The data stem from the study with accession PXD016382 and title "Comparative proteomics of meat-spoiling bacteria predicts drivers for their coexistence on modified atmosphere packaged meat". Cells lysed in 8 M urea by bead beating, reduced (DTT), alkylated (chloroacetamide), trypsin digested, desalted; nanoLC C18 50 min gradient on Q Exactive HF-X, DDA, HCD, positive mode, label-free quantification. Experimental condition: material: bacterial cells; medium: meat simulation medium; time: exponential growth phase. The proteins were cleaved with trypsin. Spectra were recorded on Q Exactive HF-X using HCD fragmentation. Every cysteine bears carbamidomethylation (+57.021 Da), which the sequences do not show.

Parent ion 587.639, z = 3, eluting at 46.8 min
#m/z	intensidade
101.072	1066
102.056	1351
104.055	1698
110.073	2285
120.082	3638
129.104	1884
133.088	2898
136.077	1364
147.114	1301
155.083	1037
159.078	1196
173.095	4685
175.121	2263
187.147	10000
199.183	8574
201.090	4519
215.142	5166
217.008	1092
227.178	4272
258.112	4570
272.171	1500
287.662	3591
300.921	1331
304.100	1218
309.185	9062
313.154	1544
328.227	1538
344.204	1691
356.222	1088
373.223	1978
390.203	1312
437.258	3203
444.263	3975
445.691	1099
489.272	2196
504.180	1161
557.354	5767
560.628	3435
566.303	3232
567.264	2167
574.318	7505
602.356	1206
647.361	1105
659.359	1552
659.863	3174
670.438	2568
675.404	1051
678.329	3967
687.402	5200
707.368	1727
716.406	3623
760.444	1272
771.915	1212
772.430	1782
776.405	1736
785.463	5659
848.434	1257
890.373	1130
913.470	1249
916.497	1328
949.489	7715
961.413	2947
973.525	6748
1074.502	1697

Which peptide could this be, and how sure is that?
* M(+15.99)AGDRLDDAIIHYVR - 99%

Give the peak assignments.
104.06 imm(M) | 110.07 imm(H) | 136.08 imm(Y) | 155.08 b2-64 | 175.12 y1 | 287.66 y4^2 | 344.20 y5^2 | 437.26 y3 | 445.69 b8^2 | 566.30 precursor-64^3 | 574.32 y4 | 687.40 y5 | 771.92 y13^2 | 890.37 b8 | 961.41 b9 | 1074.50 b10
Looks chimeric with: AEGMDILATPR/2 at m/z 587.31, with 201.09 b2 | 258.11 b3 | 373.22 y3 | 444.26 y4 | 504.18 b5 | 670.44 y6 | 785.46 y7 | 973.53 y9